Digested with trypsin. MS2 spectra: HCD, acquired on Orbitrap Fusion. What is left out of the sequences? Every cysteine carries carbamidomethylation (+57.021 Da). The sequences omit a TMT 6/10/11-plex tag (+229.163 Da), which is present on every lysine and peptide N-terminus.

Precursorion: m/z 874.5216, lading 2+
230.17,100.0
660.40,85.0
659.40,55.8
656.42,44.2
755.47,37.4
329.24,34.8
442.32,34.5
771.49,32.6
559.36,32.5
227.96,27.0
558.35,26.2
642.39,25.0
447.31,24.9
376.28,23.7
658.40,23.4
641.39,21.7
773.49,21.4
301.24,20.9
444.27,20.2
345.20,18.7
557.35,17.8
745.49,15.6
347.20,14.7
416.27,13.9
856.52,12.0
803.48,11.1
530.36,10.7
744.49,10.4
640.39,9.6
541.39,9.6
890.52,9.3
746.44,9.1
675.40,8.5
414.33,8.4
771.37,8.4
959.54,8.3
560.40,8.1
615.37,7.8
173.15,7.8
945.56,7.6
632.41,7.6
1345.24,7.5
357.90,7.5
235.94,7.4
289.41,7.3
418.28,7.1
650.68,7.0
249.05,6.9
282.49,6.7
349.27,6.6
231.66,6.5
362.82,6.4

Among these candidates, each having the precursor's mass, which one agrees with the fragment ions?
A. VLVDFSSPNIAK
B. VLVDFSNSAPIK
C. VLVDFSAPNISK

VLVDFSSPNIAK, option A. Count of matched b and y ions: 11 for A, 9 for B and 8 for C.

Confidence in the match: secure
Ions assigned:
mz,ion
230.17,whole tag
301.24,a1
329.24,b1
376.28,y1
414.33,a2
442.32,b2
447.31,y2
541.39,b3
560.40,y3
656.42,b4
771.49,y5
803.48,b5
890.52,b6
945.56,y7
959.54,b7-H2O